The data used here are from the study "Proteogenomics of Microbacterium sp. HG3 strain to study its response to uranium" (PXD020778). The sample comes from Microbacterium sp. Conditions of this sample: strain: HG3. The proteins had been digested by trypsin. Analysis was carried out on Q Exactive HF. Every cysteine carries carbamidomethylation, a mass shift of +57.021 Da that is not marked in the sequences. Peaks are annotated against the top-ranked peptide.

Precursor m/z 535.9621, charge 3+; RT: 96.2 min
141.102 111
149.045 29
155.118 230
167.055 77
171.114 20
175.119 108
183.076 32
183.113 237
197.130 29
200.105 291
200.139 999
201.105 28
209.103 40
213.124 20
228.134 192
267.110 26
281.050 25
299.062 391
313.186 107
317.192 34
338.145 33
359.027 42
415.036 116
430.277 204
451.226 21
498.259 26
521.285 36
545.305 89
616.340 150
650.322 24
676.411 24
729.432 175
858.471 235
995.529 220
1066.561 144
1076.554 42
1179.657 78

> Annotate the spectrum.
m/z 175.119: y1 +R
m/z 317.192: y3 +AA
m/z 430.277: y4 +L
m/z 545.305: y5 +D
m/z 616.340: y6 +A
m/z 729.432: y7 +I
m/z 858.471: y8 +E
m/z 995.529: y9 +H
m/z 498.259: y9²⁺
m/z 1066.561: y10 +A
m/z 1179.657: y11 +I
m/z 228.134: b2 +NI
m/z 200.139: a2
m/z 200.105: AQ internal
m/z 209.103: AH internal
m/z 267.110: HE internal
m/z 313.186: IAQ internal
m/z 338.145: AHE internal

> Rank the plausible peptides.
1) NIAQIAHEIADLAAR (99%)